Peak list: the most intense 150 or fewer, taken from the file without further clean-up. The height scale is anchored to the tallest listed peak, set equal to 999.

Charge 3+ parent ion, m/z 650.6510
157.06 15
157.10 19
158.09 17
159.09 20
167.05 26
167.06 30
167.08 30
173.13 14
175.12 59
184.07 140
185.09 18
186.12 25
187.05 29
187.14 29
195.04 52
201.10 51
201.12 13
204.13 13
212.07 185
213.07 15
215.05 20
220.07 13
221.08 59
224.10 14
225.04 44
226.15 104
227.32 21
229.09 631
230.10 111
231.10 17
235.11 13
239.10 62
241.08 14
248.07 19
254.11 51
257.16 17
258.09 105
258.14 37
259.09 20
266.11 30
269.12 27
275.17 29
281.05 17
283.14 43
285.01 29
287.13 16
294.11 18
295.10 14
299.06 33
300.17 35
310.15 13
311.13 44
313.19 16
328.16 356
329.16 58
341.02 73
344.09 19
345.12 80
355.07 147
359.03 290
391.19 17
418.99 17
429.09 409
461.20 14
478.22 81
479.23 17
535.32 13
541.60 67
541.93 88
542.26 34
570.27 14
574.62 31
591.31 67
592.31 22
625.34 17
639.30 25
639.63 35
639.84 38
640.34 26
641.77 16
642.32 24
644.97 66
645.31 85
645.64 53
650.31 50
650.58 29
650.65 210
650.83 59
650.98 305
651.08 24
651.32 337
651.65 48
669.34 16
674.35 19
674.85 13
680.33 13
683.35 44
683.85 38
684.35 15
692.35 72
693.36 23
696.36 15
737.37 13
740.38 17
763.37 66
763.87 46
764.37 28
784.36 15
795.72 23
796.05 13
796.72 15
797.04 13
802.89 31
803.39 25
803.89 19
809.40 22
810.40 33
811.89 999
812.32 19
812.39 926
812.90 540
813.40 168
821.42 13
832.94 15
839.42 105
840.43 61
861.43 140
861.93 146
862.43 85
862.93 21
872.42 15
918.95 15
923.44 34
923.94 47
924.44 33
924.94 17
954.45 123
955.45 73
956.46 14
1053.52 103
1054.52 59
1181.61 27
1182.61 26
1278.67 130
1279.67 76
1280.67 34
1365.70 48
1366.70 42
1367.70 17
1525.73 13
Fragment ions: 175.12 = y1 +R | 391.19 = y3 +SE | 478.22 = y4 +S | 591.31 = y5 +L | 692.35 = y6 +T | 839.42 = y7 +F | 954.45 = y8 +D | 1053.52 = y9 +V | 1181.61 = y10 +K | 1278.67 = y11 +P | 639.84 = y11 2+ | 1365.70 = y12 +S | 683.35 = y12 2+ | 1525.73 = y13 +C(+57.02) | 763.37 = y13 2+ | 811.89 = y14 2+ +P | 541.60 = y14 3+ | 861.43 = y15 2+ +V | 574.62 = y15 3+ | 229.09 = b2 +NN | 328.16 = b3 +V | 680.33 = b12 2+ | 158.09 = y1-NH3 | 287.13 = y2-NH3 | 674.35 = y6-H2O | 821.42 = y7-H2O | 802.89 = y14-H2O 2+ | 212.07 = b2-NH3 | 310.15 = b3-H2O | 311.13 = b3-NH3 | 201.10 = a2 | 300.17 = a3 | 644.97 = parent-NH3 3+ | 650.65 = parent 3+ | 157.10 = int SP-CO | 167.08 = int SP-H2O | 173.13 = int LS-CO | 185.09 = int SP | 201.12 = int LS | 220.07 = int C(+57.02)S-CO | 226.15 = int PK | 230.10 = int PC(+57.02)-CO | 248.07 = int C(+57.02)S | 258.09 = int PC(+57.02) | 313.19 = int SPK | 345.12 = int PC(+57.02)S | 570.27 = int PC(+57.02)SPK | 669.34 = int PC(+57.02)SPKV | 213.07 = b2-NH3 isotope | 231.10 = int PC(+57.02)-CO isotope | 259.09 = int PC(+57.02) isotope | 329.16 = b3 isotope | 479.23 = y4 isotope | 541.93 = y14 3+ isotope | 542.26 = y14 3+ 2nd isotope | 592.31 = y5 isotope | 640.34 = y11 2+ isotope | 645.31 = parent-NH3 3+ isotope | 645.64 = parent-NH3 3+ 2nd isotope | 650.98 = parent 3+ isotope | 651.32 = parent 3+ 2nd isotope | 651.65 = parent 3+ 3rd isotope | 683.85 = y12 2+ isotope | 684.35 = y12 2+ 2nd isotope | 693.36 = y6 isotope | 763.87 = y13 2+ isotope | 764.37 = y13 2+ 2nd isotope | 803.39 = y14-H2O 2+ isotope | 803.89 = y14-H2O 2+ 2nd isotope | 812.39 = y14 2+ isotope | 812.90 = y14 2+ 2nd isotope | 813.40 = y14 2+ 3rd isotope | 840.43 = y7 isotope | 861.93 = y15 2+ isotope | 862.43 = y15 2+ 2nd isotope | 862.93 = y15 2+ 3rd isotope | 955.45 = y8 isotope | 956.46 = y8 2nd isotope | 1054.52 = y9 isotope | 1182.61 = y10 isotope | 1279.67 = y11 isotope | 1280.67 = y11 2nd isotope | 1366.70 = y12 isotope | 1367.70 = y12 2nd isotope
Candidate sequences: {"NNVPC(+57.02)SPKVDFTLSSER": "99%"}
PTMs: carbamidomethylation on C5
Intensity explained: 76%
Residues whose order the peaks leave open: S15-E16

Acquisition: Sample conditions: material: plasma. Enzymatic digestion was performed using trypsin. How were the ions fragmented? By HCD.